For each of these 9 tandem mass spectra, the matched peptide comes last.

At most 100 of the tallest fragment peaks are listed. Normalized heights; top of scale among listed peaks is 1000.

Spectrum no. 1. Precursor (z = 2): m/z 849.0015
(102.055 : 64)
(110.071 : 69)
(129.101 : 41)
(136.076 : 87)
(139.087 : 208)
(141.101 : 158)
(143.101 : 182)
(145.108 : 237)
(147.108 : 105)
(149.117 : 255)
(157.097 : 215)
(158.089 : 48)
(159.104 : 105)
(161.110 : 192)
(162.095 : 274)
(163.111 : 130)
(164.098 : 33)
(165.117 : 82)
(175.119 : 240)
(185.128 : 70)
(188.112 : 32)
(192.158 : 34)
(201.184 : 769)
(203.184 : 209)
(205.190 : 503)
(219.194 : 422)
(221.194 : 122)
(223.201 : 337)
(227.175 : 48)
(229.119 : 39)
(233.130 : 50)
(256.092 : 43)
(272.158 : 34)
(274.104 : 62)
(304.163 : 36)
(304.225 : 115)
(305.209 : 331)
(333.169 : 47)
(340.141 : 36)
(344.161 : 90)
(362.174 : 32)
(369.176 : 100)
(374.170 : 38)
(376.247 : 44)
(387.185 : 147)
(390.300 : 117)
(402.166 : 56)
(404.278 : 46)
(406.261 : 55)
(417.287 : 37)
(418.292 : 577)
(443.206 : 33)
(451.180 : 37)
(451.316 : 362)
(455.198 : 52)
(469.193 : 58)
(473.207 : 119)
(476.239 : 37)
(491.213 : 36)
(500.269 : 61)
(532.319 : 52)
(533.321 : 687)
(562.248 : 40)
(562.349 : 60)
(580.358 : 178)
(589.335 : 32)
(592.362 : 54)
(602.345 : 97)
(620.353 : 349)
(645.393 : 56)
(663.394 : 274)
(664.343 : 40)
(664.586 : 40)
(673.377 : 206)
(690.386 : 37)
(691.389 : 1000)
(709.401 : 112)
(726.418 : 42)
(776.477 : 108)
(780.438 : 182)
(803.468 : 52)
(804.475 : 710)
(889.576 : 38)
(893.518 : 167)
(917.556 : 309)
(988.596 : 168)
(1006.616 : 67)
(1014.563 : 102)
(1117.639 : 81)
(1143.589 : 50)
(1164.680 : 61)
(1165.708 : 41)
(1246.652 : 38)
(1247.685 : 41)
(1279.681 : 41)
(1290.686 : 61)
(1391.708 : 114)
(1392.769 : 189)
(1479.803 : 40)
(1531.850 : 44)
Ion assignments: 102.06 (imm. E) | 256.09 (internal DSA-H2O) | 272.16 (internal SAI) | 274.10 (internal DSA) | 305.21 (cleaved tag) | 387.19 (internal DSAI) | 390.30 (a1) | 418.29 (b1) | 451.32 (y1) | 533.32 (b2) | 562.35 (y2-H2O) | 580.36 (y2) | 592.36 (a3) | 602.35 (b3-H2O) | 620.35 (b3) | 663.39 (a4) | 673.38 (b4-H2O) | 691.39 (b4) | 709.40 (y3) | 776.48 (a5) | 780.44 (y4) | 804.48 (b5) | 893.52 (y5) | 917.56 (b6) | 988.60 (b7) | 1006.62 (y6) | 1117.64 (b8) | 1164.68 (y8)
Proposed peptide: [iTRAQ8plex]-LDSAILAEEK[iTRAQ8plex]
Confidence: 99%

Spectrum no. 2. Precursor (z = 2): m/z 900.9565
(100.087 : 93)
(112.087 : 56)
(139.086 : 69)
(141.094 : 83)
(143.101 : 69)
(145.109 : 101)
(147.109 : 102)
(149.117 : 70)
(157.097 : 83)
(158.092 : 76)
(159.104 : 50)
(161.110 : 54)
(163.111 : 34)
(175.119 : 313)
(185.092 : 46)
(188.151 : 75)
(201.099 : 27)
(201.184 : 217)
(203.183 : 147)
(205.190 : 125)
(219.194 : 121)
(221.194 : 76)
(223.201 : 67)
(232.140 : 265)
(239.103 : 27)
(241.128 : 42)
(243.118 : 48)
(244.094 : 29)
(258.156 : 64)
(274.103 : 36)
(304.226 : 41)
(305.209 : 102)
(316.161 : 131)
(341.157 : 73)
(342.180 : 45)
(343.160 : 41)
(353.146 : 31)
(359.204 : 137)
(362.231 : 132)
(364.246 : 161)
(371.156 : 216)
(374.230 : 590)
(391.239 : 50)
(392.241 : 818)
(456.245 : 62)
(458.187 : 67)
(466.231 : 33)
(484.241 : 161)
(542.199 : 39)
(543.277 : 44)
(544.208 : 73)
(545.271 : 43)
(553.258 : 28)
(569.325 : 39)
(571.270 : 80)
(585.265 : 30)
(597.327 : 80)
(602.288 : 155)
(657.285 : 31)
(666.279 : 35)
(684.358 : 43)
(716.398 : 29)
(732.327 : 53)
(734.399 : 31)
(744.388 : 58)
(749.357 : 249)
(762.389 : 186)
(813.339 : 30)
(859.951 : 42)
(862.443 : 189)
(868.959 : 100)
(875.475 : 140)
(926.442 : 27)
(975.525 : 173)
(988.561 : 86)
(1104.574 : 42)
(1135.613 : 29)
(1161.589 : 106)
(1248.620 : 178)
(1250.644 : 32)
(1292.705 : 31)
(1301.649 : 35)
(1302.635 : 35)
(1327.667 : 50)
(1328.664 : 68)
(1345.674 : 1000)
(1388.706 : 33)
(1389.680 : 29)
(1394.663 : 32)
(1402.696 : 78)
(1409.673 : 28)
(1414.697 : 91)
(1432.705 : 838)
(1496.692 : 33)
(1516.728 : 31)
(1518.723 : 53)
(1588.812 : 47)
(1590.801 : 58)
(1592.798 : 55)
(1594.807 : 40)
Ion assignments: 112.09 (imm. R-NH3) | 158.09 (y1-NH3) | 175.12 (y1) | 258.16 (y2-CH4SO) | 305.21 (cleaved tag) | 359.20 (y3-CH4SO) | 364.25 (a1) | 392.24 (b1) | 602.29 (y6-CH4SO) | 666.28 (y6) | 734.40 (a5) | 744.39 (b5-H2O) | 749.36 (y7-CH4SO) | 762.39 (b5) | 862.44 (y8-CH4SO) | 868.96 (precursor-CH4SO^2+) | 875.48 (b6) | 926.44 (y8) | 975.53 (y9-CH4SO) | 988.56 (b7) | 1135.61 (b8) | 1161.59 (y11-CH4SO) | 1248.62 (y12-CH4SO) | 1345.67 (y13-CH4SO) | 1409.67 (y13)
Proposed peptide: [iTRAQ8plex]-SPSGEIIFGGETM[Oxidation]R
Confidence: 90%

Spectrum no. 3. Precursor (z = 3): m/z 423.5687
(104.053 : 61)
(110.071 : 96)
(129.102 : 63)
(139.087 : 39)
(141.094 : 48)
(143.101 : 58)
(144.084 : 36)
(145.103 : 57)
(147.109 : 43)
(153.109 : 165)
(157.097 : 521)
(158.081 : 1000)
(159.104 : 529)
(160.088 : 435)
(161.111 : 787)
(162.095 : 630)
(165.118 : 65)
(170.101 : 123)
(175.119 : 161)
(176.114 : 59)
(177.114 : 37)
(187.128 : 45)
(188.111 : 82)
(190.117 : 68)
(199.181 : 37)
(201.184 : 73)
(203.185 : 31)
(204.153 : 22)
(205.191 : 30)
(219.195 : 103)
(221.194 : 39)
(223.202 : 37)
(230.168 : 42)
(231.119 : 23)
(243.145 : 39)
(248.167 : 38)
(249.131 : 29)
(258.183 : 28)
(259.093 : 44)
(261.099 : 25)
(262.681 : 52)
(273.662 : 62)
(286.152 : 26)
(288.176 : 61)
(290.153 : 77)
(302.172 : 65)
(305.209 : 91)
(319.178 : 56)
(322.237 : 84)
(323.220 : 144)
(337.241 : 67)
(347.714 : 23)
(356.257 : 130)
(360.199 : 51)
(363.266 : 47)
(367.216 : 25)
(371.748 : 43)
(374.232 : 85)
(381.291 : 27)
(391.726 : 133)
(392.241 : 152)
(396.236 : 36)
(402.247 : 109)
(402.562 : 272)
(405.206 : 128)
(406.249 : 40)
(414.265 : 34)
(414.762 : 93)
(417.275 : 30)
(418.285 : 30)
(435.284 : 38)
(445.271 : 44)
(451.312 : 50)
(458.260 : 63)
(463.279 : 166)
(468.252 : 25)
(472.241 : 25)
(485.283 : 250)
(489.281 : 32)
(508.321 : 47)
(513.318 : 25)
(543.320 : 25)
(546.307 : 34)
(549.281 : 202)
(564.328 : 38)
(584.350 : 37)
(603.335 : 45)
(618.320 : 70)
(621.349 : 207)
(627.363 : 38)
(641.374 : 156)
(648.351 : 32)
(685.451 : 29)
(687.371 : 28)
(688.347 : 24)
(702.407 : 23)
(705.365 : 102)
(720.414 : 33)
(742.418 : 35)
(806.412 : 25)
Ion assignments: 104.05 (imm. M) | 175.12 (y1) | 286.15 (y2-NH3) | 305.21 (cleaved tag) | 392.24 (b1) | 402.25 (y3) | 435.28 (a2) | 445.27 (b2-H2O) | 463.28 (b2) | 485.28 (y4-CH4SO) | 549.28 (y4) | 564.33 (b3) | 584.35 (y5-CH4SO) | 603.34 (b4-H2O) | 621.35 (b4) | 641.37 (y6-CH4SO) | 648.35 (y5) | 688.35 (y6-NH3) | 702.41 (b5-H2O) | 705.37 (y6) | 720.41 (b5) | 742.42 (y7-CH4SO) | 806.41 (y7)
Proposed peptide: [iTRAQ8plex]-SATGVM[Oxidation]VQR
Confidence: 90%

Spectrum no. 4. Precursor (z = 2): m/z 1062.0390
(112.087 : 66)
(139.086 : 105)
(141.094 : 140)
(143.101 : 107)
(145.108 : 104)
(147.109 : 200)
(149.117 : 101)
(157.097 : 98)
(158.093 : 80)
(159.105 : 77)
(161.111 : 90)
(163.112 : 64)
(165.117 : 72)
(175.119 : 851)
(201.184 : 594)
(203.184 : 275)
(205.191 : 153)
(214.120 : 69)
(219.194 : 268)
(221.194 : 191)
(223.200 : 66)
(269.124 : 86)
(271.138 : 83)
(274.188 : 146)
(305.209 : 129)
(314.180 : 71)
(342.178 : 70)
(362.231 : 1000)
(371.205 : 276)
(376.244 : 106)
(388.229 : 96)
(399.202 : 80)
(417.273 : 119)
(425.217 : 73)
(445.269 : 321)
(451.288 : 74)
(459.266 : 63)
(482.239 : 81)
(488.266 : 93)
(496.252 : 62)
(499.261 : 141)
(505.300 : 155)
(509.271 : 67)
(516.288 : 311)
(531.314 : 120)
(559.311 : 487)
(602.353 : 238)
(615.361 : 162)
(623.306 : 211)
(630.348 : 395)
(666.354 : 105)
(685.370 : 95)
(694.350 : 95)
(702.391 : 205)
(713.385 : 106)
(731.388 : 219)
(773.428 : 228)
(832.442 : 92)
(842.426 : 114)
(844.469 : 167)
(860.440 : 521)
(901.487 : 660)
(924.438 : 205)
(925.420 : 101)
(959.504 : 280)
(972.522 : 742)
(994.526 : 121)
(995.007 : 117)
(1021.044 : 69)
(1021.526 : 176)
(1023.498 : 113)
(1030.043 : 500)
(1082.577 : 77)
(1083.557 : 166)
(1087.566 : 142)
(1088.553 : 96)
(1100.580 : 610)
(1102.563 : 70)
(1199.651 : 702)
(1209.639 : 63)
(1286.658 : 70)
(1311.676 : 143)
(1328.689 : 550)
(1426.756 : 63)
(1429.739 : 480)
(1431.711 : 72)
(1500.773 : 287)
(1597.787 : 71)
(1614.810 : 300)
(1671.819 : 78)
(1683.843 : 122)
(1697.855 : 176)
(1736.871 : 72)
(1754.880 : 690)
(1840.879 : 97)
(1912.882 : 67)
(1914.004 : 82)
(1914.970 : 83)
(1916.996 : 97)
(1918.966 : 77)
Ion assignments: 112.09 (imm. R-NH3) | 157.10 (internal VG) | 158.09 (y1-NH3) | 175.12 (y1) | 214.12 (internal NV) | 271.14 (internal AGAA) | 274.19 (y2) | 342.18 (internal VGAN) | 362.23 (b1) | 371.21 (y3-NH3) | 388.23 (y3) | 445.27 (b2-CH4SO) | 459.27 (y4) | 499.26 (y5-NH3) | 509.27 (b2) | 516.29 (y5) | 559.31 (b3-CH4SO) | 615.36 (y6) | 623.31 (b3) | 630.35 (b4-CH4SO) | 666.35 (a4) | 685.37 (y7-NH3) | 694.35 (b4) | 702.39 (y7) | 773.43 (y8) | 844.47 (y9) | 860.44 (b6-CH4SO) | 901.49 (y10) | 924.44 (b6) | 959.50 (b7-CH4SO) | 972.52 (y11) | 1023.50 (b7) | 1030.04 (precursor-CH4SO^2+) | 1082.58 (y12-H2O) | 1083.56 (y12-NH3) | 1087.57 (b8-CH4SO) | 1100.58 (y12) | 1199.65 (y13) | 1286.66 (b11-CH4SO) | 1311.68 (y14-NH3) | 1328.69 (y14) | 1429.74 (y15) | 1500.77 (y16) | 1597.79 (y17-NH3) | 1614.81 (y17) | 1697.86 (y18-CH4SO)
Proposed peptide: [iTRAQ8plex]-GM[Oxidation]NATEVQAGAASVGANVR
Confidence: 99%

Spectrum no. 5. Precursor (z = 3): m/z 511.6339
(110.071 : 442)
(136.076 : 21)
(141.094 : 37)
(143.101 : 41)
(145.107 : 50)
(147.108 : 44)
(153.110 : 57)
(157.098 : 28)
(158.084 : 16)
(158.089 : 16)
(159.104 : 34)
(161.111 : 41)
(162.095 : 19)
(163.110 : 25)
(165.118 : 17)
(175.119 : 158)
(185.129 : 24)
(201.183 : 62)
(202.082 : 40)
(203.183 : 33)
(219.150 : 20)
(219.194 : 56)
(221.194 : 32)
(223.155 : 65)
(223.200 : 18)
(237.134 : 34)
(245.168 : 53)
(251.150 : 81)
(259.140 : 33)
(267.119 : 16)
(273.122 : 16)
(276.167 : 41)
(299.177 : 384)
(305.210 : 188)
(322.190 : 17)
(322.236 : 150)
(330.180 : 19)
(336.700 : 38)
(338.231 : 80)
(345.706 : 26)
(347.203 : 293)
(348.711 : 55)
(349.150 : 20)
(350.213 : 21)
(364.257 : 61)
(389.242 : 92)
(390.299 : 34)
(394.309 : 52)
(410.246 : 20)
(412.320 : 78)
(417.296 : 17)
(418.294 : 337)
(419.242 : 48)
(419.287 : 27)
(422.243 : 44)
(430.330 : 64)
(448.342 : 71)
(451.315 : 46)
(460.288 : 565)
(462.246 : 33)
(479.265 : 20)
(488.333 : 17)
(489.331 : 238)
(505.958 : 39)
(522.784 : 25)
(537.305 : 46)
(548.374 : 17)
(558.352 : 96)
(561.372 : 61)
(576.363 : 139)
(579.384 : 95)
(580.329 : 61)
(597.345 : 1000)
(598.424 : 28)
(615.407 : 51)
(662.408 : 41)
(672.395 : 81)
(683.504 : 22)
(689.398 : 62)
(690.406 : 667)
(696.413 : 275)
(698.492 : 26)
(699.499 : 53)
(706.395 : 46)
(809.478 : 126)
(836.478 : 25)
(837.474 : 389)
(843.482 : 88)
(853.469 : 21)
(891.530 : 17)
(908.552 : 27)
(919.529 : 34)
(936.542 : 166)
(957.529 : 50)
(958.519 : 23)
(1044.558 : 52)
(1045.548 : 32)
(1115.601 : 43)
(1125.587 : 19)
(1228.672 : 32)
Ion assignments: 110.07 (imm. H) | 175.12 (y1) | 185.13 (internal LA) | 202.08 (internal SN) | 223.16 (internal HL-CO) | 237.13 (internal VH) | 251.15 (internal HL) | 259.14 (y2-NH3) | 276.17 (y2) | 299.18 (y5^2+) | 305.21 (cleaved tag) | 330.18 (y3-NH3) | 347.20 (y3) | 348.71 (y6^2+) | 349.15 (internal SNF) | 390.30 (a1) | 418.29 (b1) | 422.24 (y7^2+) | 460.29 (y4) | 479.27 (y8^2+) | 489.33 (b2) | 505.96 (precursor-NH3^3+) | 522.78 (y9^2+) | 537.31 (b7^2+) | 548.37 (a3) | 558.35 (b3-H2O) | 576.36 (b3) | 597.35 (y5) | 662.41 (a4) | 672.40 (b4-H2O) | 690.41 (b4) | 696.41 (y6) | 809.48 (a5) | 837.47 (b5) | 843.48 (y7) | 908.55 (a6) | 919.53 (b6-NH3) | 936.54 (b6) | 957.53 (y8) | 1044.56 (y9) | 1115.60 (y10)
Proposed peptide: [iTRAQ8plex]-LASNFVHLATR
Confidence: 99%

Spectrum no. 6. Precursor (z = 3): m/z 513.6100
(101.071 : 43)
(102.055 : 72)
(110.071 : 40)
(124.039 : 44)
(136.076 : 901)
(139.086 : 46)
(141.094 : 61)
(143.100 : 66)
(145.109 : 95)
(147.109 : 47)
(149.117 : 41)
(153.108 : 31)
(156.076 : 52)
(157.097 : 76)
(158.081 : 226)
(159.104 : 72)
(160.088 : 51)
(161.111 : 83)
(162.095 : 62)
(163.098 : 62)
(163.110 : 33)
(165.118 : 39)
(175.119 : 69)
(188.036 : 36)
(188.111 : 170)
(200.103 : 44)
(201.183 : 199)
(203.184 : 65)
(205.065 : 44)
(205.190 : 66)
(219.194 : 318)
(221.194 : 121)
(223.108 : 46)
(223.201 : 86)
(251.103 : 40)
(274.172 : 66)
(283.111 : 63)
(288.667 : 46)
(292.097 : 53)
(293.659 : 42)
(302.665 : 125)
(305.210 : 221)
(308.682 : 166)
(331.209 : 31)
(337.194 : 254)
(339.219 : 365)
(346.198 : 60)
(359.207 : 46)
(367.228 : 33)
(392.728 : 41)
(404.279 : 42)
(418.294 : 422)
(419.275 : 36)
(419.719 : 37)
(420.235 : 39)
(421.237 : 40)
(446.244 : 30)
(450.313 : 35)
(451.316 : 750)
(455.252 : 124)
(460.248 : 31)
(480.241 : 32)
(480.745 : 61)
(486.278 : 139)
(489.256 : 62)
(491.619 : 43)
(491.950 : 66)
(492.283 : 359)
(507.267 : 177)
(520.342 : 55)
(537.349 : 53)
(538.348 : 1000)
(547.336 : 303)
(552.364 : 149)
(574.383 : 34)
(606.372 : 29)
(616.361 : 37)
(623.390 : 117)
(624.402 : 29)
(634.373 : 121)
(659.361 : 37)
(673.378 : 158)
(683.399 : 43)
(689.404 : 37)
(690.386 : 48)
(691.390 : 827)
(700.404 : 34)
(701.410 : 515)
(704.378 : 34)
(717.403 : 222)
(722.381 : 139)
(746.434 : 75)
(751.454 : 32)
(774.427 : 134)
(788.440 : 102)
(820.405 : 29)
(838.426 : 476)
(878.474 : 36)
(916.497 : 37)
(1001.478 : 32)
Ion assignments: 102.06 (imm. E) | 136.08 (imm. Y) | 205.07 (internal GM[Oxidation]) | 223.11 (internal YS-CO) | 251.10 (internal YS) | 292.10 (internal SGM[Oxidation]) | 305.21 (cleaved tag) | 418.29 (b1) | 451.32 (y1) | 492.28 (precursor-CH4SO^3+) | 520.34 (y2-H2O) | 538.35 (y2) | 547.34 (b2) | 606.37 (a3) | 616.36 (b3-H2O) | 634.37 (b3) | 673.38 (b4-H2O) | 683.40 (y3-H2O) | 691.39 (b4) | 701.41 (y3) | 774.43 (b5-CH4SO) | 838.43 (b5) | 1001.48 (b6)
Proposed peptide: [iTRAQ8plex]-LESGM[Oxidation]YSK[iTRAQ8plex]
Confidence: 90%

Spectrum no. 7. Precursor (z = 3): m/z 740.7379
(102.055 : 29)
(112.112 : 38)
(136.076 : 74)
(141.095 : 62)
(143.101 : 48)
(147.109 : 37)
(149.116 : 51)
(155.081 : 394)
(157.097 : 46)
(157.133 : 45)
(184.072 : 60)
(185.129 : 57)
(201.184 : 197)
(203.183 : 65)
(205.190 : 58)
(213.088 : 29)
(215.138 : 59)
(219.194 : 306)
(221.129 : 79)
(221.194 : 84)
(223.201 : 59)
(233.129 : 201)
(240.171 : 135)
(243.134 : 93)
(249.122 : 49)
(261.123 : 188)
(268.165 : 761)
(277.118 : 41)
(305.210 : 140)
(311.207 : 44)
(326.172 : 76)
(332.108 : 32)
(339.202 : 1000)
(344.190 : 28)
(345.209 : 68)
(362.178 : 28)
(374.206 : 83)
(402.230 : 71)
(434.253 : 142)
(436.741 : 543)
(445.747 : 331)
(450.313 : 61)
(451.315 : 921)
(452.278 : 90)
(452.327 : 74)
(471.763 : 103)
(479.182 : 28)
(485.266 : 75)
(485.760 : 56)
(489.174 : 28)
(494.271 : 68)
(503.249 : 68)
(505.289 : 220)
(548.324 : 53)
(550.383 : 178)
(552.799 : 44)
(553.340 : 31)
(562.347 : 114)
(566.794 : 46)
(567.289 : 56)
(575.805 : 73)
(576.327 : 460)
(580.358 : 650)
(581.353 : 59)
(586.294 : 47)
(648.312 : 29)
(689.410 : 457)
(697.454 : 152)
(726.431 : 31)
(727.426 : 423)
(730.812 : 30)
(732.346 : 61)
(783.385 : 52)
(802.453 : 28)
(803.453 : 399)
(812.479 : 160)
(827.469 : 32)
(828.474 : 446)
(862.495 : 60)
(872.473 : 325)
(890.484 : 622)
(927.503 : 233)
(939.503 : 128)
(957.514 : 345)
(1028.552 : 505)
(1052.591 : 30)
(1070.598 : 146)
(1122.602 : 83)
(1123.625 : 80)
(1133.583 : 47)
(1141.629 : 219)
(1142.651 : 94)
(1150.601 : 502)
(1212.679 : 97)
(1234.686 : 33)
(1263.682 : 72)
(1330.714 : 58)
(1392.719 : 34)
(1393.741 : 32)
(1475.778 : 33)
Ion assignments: 102.06 (imm. E) | 136.08 (imm. Y) | 157.13 (internal AI-CO) | 185.13 (internal AI) | 215.14 (internal LE-CO) | 221.13 (internal TF-CO) | 233.13 (internal PY-CO) | 243.13 (internal LE) | 249.12 (internal TF) | 261.12 (internal PY) | 277.12 (internal FE) | 305.21 (cleaved tag) | 374.21 (internal PYL) | 434.25 (b1) | 451.32 (y1) | 503.25 (internal PYLE) | 505.29 (b2) | 562.35 (y2-H2O) | 576.33 (b3) | 580.36 (y2) | 689.41 (b4) | 727.43 (y3) | 803.45 (b5) | 828.47 (y4) | 862.50 (a6) | 872.47 (b6-H2O) | 890.48 (b6) | 939.50 (y5-H2O) | 957.51 (y5) | 1052.59 (y6-H2O) | 1070.60 (y6) | 1122.60 (a8) | 1150.60 (b8) | 1263.68 (b9) | 1330.71 (y8) | 1392.72 (b10)
Proposed peptide: [iTRAQ8plex]-EAAINSPYLETFEK[iTRAQ8plex]
Confidence: 99%

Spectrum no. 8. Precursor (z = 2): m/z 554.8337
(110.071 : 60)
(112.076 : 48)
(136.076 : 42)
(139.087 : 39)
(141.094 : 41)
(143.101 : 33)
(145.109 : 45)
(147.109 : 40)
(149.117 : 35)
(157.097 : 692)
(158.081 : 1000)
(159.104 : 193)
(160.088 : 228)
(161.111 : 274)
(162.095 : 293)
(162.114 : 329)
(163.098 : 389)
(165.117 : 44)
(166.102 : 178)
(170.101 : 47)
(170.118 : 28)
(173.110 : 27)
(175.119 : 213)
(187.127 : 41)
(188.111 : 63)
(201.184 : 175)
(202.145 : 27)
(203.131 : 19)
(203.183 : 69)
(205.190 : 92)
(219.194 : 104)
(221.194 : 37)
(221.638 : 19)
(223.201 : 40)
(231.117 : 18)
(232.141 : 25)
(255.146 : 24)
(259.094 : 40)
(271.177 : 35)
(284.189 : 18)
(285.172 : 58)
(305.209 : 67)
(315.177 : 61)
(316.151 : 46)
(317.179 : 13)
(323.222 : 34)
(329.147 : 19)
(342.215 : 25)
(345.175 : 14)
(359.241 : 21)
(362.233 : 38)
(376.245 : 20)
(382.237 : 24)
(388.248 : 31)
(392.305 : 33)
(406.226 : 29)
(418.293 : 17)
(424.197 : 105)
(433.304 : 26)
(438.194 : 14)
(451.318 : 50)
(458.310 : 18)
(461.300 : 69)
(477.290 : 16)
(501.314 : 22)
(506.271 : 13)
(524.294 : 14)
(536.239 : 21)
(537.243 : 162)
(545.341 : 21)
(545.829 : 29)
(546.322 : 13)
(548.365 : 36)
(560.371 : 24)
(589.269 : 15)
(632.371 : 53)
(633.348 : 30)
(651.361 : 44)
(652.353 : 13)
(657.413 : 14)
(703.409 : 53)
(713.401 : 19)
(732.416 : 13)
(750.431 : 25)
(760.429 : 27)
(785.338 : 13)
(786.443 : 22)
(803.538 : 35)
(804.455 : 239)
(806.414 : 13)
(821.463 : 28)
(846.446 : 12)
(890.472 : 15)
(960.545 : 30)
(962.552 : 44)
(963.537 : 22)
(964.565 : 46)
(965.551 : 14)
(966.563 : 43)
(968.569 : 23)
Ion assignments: 175.12 (y1) | 271.18 (y2-NH3) | 342.22 (y3-NH3) | 359.24 (y3) | 458.31 (y4) | 477.29 (b2) | 545.34 (y5) | 545.83 (precursor-H2O^2+) | 546.32 (precursor-NH3^2+) | 632.37 (y6) | 633.35 (b4-H2O) | 651.36 (b4) | 703.41 (y7) | 732.42 (b5-H2O) | 750.43 (b5) | 821.46 (b6)
Proposed peptide: [iTRAQ8plex]-TASSVAIR
Confidence: 90%

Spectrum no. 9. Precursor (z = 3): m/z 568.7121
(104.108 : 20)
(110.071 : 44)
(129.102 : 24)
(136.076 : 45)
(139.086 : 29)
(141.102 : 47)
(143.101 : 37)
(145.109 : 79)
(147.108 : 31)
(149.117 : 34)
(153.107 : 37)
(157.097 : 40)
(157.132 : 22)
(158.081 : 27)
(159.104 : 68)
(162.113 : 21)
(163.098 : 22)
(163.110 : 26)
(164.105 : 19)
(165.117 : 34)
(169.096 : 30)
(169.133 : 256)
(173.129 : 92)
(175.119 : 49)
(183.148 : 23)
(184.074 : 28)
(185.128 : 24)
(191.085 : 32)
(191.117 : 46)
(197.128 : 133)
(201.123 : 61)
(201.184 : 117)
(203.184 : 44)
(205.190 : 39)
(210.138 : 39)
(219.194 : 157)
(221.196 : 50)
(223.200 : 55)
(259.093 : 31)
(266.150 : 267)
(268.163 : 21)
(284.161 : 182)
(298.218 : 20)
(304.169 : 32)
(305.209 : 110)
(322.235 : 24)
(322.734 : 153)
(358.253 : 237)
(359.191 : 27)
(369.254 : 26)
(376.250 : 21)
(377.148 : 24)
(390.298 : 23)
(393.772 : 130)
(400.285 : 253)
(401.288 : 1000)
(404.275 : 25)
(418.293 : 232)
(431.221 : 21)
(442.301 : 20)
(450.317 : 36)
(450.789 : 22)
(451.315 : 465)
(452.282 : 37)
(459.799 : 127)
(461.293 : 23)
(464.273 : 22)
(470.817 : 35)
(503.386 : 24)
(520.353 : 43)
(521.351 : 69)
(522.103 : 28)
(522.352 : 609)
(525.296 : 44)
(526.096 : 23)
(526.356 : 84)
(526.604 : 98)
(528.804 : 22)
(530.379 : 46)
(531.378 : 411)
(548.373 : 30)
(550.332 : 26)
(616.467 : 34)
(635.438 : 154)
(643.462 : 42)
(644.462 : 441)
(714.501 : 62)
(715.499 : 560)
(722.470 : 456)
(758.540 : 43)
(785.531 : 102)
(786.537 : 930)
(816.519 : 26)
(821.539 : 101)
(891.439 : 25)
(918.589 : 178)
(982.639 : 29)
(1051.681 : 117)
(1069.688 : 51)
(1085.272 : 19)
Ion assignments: 141.10 (internal AP-CO) | 157.13 (internal LA-CO) | 169.10 (internal AP) | 169.13 (internal PV-CO) | 173.13 (internal SL-CO) | 185.13 (internal LA) | 197.13 (internal PV) | 201.12 (internal SL) | 266.15 (internal PVS-H2O) | 268.16 (internal APV) | 284.16 (internal PVS) | 305.21 (cleaved tag) | 390.30 (a1) | 418.29 (b1) | 450.79 (y6-H2O^2+) | 451.32 (y1) | 459.80 (y6^2+) | 503.39 (a2) | 522.35 (y2) | 531.38 (b2) | 616.47 (a3) | 635.44 (y3) | 644.46 (b3) | 715.50 (b4) | 722.47 (y4) | 758.54 (a5) | 786.54 (b5) | 821.54 (y5) | 918.59 (y6) | 1051.68 (b8-H2O) | 1069.69 (b8)
Proposed peptide: [iTRAQ8plex]-LLLAAPVSLAK[iTRAQ8plex]
Confidence: 99%

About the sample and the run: Taxonomy: Phaeodactylum tricornutum. Protease for the digest: trypsin. Run on LTQ Orbitrap Velos.